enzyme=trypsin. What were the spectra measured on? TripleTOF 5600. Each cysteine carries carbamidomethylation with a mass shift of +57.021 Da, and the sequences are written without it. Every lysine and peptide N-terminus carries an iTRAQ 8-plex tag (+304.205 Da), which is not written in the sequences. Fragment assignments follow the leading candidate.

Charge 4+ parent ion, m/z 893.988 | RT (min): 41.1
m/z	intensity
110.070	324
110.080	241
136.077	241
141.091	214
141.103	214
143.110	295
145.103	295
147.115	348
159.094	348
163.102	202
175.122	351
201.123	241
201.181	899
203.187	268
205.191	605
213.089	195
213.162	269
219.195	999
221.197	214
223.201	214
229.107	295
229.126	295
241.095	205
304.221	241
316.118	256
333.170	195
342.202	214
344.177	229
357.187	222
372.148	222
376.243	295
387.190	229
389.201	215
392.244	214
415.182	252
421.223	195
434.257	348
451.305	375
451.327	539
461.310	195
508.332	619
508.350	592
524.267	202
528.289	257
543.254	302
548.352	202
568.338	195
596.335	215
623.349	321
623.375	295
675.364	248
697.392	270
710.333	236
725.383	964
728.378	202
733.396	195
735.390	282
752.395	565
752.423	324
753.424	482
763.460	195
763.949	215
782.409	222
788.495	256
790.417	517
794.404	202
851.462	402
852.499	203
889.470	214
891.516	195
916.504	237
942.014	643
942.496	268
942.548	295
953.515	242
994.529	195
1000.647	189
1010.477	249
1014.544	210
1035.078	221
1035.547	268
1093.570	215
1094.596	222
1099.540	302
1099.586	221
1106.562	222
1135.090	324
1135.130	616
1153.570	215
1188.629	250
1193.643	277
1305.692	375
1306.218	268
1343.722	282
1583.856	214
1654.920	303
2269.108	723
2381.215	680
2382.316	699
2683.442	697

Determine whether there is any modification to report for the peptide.
No, nothing to report.

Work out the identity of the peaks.
392.244 = b1, 451.327 = y1, 508.332 = y2, 568.338 = a3, 596.335 = b3, 725.383 = b4, 763.460 = b9²⁺, 942.014 = b12²⁺, 1093.570 = b8, 1099.586 = b15²⁺, 1135.090 = b16²⁺, 1305.692 = b19²⁺, 1654.920 = b10

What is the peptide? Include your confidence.
  SGFEPASLKEEVGEEAIVELVENGK	0.99

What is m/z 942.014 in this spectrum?
The signal at m/z 942.014 corresponds to b12²⁺, namely the first 12 residues (SGFEPASLKEEV), charge 2+.

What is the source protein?
Myosin-9 (MYH9, A0ABI7YXZ1), residues 39 to 63.

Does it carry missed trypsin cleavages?
The chain stayed uncut after K9, which makes 1.

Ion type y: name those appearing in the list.
y1 and y2.